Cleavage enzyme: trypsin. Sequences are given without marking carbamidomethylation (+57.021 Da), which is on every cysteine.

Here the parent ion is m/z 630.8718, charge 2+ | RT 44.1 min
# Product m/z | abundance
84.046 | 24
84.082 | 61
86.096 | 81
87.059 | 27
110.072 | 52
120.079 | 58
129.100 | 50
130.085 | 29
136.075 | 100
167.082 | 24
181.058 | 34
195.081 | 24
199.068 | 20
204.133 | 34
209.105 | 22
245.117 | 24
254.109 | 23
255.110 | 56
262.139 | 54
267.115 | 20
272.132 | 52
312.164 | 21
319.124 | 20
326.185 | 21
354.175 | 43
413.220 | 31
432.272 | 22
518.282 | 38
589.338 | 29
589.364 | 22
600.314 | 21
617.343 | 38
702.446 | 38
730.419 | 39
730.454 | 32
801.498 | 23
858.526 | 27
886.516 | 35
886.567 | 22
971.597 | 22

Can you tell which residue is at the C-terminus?
That is lysine (K).

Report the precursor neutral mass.
Subtract 1.00728 from the m/z and multiply the result by 2: 1259.729 Da.

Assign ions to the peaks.
84.082  Imm-K-17
86.096  Imm-L/I
120.079  Imm-F
129.100  y1-18
130.085  y1-17
245.117  y2-17
255.110  b2-17
262.139  y2
272.132  b2
354.175  b3-17
518.282  b4
589.338  a5
600.314  b5-17
617.343  b5
730.419  b6
858.526  a8
886.516  b8
971.597  y9-18

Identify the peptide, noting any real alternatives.
DRVFVLVGLDK
Probability: 99%

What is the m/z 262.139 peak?
Identity of m/z 262.139: y2 - the last 2 residues (DK), charge 1+.

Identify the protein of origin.
LPP20 lipoprotein (lpp20, P0A0V0, Helicobacter pylori), residues 150 to 160.